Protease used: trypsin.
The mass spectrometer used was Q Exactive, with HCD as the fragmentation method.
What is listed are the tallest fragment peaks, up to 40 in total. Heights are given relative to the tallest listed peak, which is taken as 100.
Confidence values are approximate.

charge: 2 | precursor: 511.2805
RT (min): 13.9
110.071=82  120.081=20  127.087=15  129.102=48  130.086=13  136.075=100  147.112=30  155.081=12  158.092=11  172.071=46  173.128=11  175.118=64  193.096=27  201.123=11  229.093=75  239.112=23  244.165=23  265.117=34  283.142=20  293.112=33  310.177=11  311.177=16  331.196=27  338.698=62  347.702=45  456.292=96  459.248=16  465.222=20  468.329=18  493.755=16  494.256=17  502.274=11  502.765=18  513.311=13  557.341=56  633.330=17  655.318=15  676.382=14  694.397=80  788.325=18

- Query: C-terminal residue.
  R, arginine.

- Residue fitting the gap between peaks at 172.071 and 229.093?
  The peaks are 57.022 apart, matching glycine (G) with residue mass 57.021.

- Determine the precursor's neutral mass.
  It is 1020.546 Da, since (m/z − 1.00728) × 2 gives that value.

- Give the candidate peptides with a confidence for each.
  NGGVHTPALR, probability 99%

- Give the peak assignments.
  110.071 (immonium H), 158.092 (y1-NH3), 172.071 (b2), 175.118 (y1), 229.093 (b3), 239.112 (internal HT), 338.698 (y6-H2O 2+), 347.702 (y6 2+), 456.292 (y4), 465.222 (b5), 502.274 (p-H2O 2+), 502.765 (p-NH3 2+), 557.341 (y5), 676.382 (y6-H2O), 694.397 (y6)

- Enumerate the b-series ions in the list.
  b2, b3 and b5.

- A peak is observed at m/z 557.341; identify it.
  The m/z 557.341 peak is y5, meaning the last 5 residues (TPALR), charge 1+.